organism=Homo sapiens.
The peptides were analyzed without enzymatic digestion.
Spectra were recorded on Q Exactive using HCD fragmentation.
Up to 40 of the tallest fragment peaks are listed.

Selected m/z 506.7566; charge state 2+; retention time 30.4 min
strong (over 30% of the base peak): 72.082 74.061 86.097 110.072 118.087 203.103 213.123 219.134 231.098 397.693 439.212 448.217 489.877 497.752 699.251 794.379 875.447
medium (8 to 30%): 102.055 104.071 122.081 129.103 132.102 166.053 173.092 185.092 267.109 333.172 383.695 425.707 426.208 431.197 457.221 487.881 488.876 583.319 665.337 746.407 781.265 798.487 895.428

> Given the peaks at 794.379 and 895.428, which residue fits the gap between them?
They sit 101.049 apart, and that matches threonine (T) (residue mass 101.048).

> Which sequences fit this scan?
1. HERELETV (99%)

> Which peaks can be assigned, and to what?
72.08 -> V immonium, 74.06 -> T immonium, 86.10 -> L/I immonium, 102.06 -> E immonium, 110.07 -> H immonium, 118.09 -> y1, 203.10 -> ET-CO internal, 219.13 -> y2, 231.10 -> ET internal, 267.11 -> b2, 333.17 -> b5(2+), 397.69 -> b6(2+), 439.21 -> b7-H2O(2+), 448.22 -> b7(2+), 497.75 -> parent-H2O(2+), 665.34 -> b5, 746.41 -> y6, 794.38 -> b6, 875.45 -> y7, 895.43 -> b7